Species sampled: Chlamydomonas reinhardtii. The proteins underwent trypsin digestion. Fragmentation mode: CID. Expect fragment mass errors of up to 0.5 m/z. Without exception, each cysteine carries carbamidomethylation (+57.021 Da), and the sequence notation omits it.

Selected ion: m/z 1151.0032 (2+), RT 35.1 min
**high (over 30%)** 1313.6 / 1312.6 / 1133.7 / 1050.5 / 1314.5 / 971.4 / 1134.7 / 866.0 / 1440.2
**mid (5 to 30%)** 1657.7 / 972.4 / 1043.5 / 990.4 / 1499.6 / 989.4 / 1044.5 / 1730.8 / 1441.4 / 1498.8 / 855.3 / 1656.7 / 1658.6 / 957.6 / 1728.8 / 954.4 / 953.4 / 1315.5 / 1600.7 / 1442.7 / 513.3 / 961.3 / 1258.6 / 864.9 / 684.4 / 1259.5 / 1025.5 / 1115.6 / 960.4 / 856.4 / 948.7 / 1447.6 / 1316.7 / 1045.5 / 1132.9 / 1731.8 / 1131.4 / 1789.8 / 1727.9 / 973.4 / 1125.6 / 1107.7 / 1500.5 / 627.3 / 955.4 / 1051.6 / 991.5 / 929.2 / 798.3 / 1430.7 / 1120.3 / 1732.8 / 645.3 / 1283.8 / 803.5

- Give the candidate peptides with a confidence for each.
  TTWGQAGTGEPGDGMGGGGGGPGPSR, 99%

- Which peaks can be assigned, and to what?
  y5+ 513.3 | b6+ 645.3 | y8+ 684.4 | y10+ 798.3 | b8+ 803.5 | y11+ 855.3 | y11+ isotope 856.4 | b10-H2O+ 971.4 | b10+ 989.4 | y13-H2O+ 1025.5 | y13+ 1043.5 | y13+ isotope 1044.5 | a12+ 1115.6 | b12-H2O+ 1125.6 | b13+ 1258.6 | b13+ isotope 1259.5 | y16+ 1312.6 | y16+ isotope 1313.6 | y18+ 1498.8 | b18-NH3+ 1600.7 | y20+ 1656.7 | b19-NH3+ 1657.7 | b19-NH3+ isotope 1658.6 | y21+ 1727.9

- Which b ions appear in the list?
  b6, b8, b10 and b13.

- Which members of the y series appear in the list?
  y5, y8, y10, y11, y13, y16, y18, y20 and y21.

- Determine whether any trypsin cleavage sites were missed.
  None present.